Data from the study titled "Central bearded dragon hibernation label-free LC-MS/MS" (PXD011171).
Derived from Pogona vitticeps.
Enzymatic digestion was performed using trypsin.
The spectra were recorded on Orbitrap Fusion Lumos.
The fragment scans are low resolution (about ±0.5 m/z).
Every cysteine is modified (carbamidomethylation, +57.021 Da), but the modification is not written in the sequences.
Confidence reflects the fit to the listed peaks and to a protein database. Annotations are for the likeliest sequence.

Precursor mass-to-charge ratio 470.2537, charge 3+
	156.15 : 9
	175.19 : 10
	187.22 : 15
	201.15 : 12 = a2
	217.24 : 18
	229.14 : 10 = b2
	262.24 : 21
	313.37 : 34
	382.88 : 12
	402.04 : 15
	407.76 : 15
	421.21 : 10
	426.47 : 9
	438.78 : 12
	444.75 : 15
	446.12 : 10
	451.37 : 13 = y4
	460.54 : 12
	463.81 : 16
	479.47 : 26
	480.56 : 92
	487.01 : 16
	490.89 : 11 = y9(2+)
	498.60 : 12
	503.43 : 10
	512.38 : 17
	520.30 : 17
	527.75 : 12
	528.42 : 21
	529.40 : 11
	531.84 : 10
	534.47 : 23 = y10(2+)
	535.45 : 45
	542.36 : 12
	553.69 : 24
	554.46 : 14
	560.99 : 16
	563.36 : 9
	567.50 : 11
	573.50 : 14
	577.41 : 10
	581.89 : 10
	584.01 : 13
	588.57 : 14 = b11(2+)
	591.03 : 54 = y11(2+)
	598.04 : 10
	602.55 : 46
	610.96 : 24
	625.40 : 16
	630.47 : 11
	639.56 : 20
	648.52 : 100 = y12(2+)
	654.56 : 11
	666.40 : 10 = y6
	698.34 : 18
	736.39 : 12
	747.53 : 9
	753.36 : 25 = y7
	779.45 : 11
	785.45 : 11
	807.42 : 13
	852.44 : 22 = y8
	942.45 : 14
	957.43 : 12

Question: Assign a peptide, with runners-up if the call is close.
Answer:
1) IDLSKVSSKCGSK	99%

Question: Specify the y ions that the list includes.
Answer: y4, y6, y7, y8, y9, y10, y11 and y12.

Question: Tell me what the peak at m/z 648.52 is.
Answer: m/z 648.52 is due to y12(2+), that is, the last 12 residues (DLSKVSSKCGSK), charge 2+.

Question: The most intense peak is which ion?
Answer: The ion observed at m/z 648.52 is y12(2+). It represents the last 12 residues (DLSKVSSKCGSK), charge 2+.

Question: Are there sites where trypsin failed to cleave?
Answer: Cleavage was missed after K5 and K9, for a total of 2.